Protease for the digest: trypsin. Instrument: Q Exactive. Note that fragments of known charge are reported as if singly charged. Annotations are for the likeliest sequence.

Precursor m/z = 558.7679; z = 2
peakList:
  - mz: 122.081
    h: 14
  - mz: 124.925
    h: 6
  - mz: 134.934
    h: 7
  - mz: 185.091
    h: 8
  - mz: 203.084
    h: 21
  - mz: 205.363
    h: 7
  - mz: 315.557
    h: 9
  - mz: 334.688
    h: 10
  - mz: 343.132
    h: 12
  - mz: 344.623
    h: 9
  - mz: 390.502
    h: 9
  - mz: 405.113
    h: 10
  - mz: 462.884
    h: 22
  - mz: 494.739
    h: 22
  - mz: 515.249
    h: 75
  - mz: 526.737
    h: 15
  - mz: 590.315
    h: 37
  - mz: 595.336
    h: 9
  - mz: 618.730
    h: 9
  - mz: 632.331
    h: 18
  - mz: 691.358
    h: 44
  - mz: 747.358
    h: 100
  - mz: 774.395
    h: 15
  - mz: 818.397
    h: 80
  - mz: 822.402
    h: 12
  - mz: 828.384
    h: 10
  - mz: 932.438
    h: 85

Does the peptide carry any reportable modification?
No, there is none to report.

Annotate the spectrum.
632.331 → y5
747.358 → y6 +D
818.397 → y7 +A
932.438 → y8 +N
515.249 → y9++ +P
185.091 → b2 +SP

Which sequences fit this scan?
1. SPNADSEQIR (very high)

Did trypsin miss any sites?
Missed sites: 0.